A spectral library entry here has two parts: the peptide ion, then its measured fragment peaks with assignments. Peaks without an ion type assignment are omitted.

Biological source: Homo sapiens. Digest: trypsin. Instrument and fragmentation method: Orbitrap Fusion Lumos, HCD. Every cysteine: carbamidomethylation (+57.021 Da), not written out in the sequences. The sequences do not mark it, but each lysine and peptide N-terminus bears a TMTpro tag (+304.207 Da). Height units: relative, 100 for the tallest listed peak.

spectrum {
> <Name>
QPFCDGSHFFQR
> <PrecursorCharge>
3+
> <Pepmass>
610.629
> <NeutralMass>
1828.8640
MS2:
* (110.071 14) (imm(H))
* (120.081 2) (imm(F))
* (175.119 11) (y1)
* (217.133 13) (int PF-CO)
* (225.098 2) (int SH)
* (245.129 3) (int PF)
* (276.065 2) (int CD)
* (282.120 3) (int GSH)
* (285.135 3) (int HF)
* (286.151 2) (y2-NH3)
* (303.177 5) (y2)
* (305.214 4) (intact tag)
* (333.086 2) (int CDG)
* (367.690 16) (y5++)
* (405.159 2) (int PFC)
* (405.279 7) (a1)
* (411.206 3) (y6++)
* (430.712 2) (y7-H2O++)
* (433.273 100) (b1)
* (439.717 8) (y7++)
* (450.246 17) (y3)
* (497.230 2) (y8++)
* (520.186 5) (int PFCD)
* (530.326 2) (b2)
* (577.246 4) (y9++)
* (580.288 2) (y4-NH3)
* (597.314 35) (y4)
* (604.625 3) (precursor-H2O+++)
* (608.281 2) (b8-H2O++)
* (617.286 4) (b8++)
* (649.400 6) (a3)
* (650.780 2) (y10++)
* (677.395 15) (b3)
* (699.306 9) (y11++)
* (717.347 2) (y5-NH3)
* (734.373 16) (y5)
* (821.405 8) (y6)
* (837.426 2) (b4)
* (861.400 2) (y7-NH3)
* (878.426 30) (y7)
* (952.451 7) (b5)
* (976.430 2) (y8-NH3)
* (993.452 23) (y8)
* (1009.472 4) (b6)
* (1068.509 3) (a7)
* (1078.494 3) (b7-H2O)
* (1096.505 8) (b7)
* (1135.472 3) (y9-H2O)
* (1136.461 4) (y9-NH3)
* (1153.483 31) (y9)
* (1300.551 7) (y10)
* (1379.593 3) (y11-H2O)
* (1380.584 3) (y11-NH3)
* (1397.603 28) (y11)
}
Posterior probability: 99%

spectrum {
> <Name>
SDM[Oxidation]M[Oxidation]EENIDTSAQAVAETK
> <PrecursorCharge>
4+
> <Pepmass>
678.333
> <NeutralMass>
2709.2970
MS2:
* (143.118 8) (int AV-CO)
* (171.112 7) (int AV)
* (173.092 7) (int AE-CO)
* (200.102 14) (int AQ)
* (201.086 11) (int AE)
* (217.081 8) (int DT)
* (276.687 7) (y2++)
* (277.085 11) (int M[Oxidation]E)
* (287.134 8) (int SAQ)
* (305.214 13) (intact tag)
* (451.320 99) (y1)
* (507.273 31) (b2)
* (552.368 90) (y2)
* (590.311 7) (b3-CH4SO)
* (654.309 65) (b3)
* (663.400 18) (y3-H2O)
* (681.410 71) (y3)
* (734.437 25) (y4-H2O)
* (752.447 100) (y4)
* (801.344 23) (b4)
* (833.504 9) (y5-H2O)
* (851.516 23) (y5)
* (866.389 7) (b5-CH4SO)
* (922.553 13) (y6)
* (930.393 30) (b5)
* (995.432 7) (b6-CH4SO)
* (1059.430 26) (b6)
* (1109.473 7) (b7-CH4SO)
* (1173.471 25) (b7)
* (1286.556 16) (b8)
* (1401.581 7) (b9)
}
Posterior probability: 99%

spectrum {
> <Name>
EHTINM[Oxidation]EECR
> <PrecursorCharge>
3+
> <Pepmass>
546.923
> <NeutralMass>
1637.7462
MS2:
* (110.071 47) (imm(H))
* (158.092 5) (y1-NH3)
* (175.119 15) (y1)
* (187.144 18) (int TI-CO)
* (215.139 3) (int TI)
* (286.162 100) (b2++)
* (305.214 6) (intact tag)
* (318.123 7) (y2-NH3)
* (327.680 69) (b3-H2O++)
* (335.150 33) (y2)
* (336.686 78) (b3++)
* (384.222 7) (b4-H2O++)
* (393.229 4) (b4++)
* (406.263 8) (a1)
* (434.257 89) (b1)
* (441.244 9) (b5-H2O++)
* (450.249 14) (b5++)
* (464.192 20) (y3)
* (525.591 6) (precursor-CH4SO+++)
* (525.925 8) (precursor-CH4SO+++ iso1)
* (540.920 6) (precursor-H2O+++)
* (541.253 7) (precursor-H2O+++ iso1)
* (543.321 12) (a2)
* (571.316 49) (b2)
* (575.224 5) (y4-H2O)
* (593.235 21) (y4)
* (644.369 4) (a3)
* (654.353 9) (b3-H2O)
* (672.364 20) (b3)
* (676.272 28) (y5-CH4SO)
* (740.270 9) (y5)
* (790.314 97) (y6-CH4SO)
* (837.289 5) (y6-NH3)
* (854.312 36) (y6)
* (903.398 34) (y7-CH4SO)
* (967.396 10) (y7)
* (1004.446 15) (y8-CH4SO)
* (1068.443 4) (y8)
}
Posterior probability: 99%

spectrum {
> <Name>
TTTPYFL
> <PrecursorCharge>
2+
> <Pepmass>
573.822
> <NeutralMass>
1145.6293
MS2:
* (120.081 100) (imm(F))
* (136.076 3) (imm(Y))
* (233.128 23) (int PY-CO)
* (261.123 13) (int PY)
* (279.170 29) (y2)
* (283.144 3) (int YF-CO)
* (305.214 3) (intact tag)
* (311.139 1) (int YF)
* (406.262 11) (b1)
* (408.192 3) (int PYF)
* (489.299 6) (b2-H2O)
* (507.310 15) (b2)
* (539.286 2) (y4)
* (580.363 8) (a3)
* (590.347 52) (b3-H2O)
* (608.358 86) (b3)
* (677.415 1) (a4)
* (687.400 3) (b4-H2O)
* (705.411 1) (b4)
* (840.478 33) (a5)
* (850.463 1) (b5-H2O)
* (868.473 50) (b5)
* (987.548 1) (a6)
* (1015.540 2) (b6)
}
Posterior probability: 99%